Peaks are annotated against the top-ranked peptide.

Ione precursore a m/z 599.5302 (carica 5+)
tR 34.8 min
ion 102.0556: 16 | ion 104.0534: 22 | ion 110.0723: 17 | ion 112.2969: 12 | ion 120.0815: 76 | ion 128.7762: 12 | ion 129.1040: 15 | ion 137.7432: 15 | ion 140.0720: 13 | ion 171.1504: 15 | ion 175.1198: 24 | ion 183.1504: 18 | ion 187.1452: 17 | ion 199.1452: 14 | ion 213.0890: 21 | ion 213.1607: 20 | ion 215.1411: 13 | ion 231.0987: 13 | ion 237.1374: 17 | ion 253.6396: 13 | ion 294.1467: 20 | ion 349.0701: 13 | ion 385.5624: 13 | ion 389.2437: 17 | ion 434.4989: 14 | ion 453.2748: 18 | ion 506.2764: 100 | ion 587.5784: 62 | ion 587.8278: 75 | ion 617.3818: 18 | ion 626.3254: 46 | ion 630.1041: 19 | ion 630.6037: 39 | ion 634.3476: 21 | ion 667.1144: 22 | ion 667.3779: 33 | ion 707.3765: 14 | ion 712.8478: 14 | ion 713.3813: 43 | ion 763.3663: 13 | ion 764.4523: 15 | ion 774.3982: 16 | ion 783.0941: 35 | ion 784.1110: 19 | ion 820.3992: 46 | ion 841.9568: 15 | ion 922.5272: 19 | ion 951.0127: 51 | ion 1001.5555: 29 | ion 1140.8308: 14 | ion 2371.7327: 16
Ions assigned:
102.0556,a1
110.0723,immonium H
120.0815,immonium F
175.1198,y1
213.0890,b2-H2O
231.0987,b2
253.6396,y4²⁺
506.2764,y4
634.3476,y17³⁺
667.3779,y18³⁺
763.3663,y6
783.0941,y21³⁺
820.3992,y7
951.0127,y17²⁺
Likeliest peptide: ETVFGLPLHVPPLRGGKDFLGEQPYAR [highly likely, 90%]
Elemental formula: C139H213N37O37 | Calculated mass: 2992.5923 Da | Error: +7.4 ppm | Bonds covered: 8 of 26 | Organism: Acididesulfobacillus acetoxydans | Order not fixed by the main ion series: E1-T2, V3-L6, P7-H9, P11-L20, E22-Q23, P24-A26

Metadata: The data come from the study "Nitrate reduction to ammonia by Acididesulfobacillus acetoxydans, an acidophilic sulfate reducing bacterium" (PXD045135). The biological source of the sample is Acididesulfobacillus acetoxydans. Sample details: strain: DSM 29876; material: cells; medium: anoxic basal medium with glycerol and yeast extract; time: mid-exponential phase; treatment: nitrate as electron acceptor (20 mM nitrate). Proteins were cut into peptides with trypsin. Fragment spectra were generated by HCD and measured on Orbitrap Exploris 480.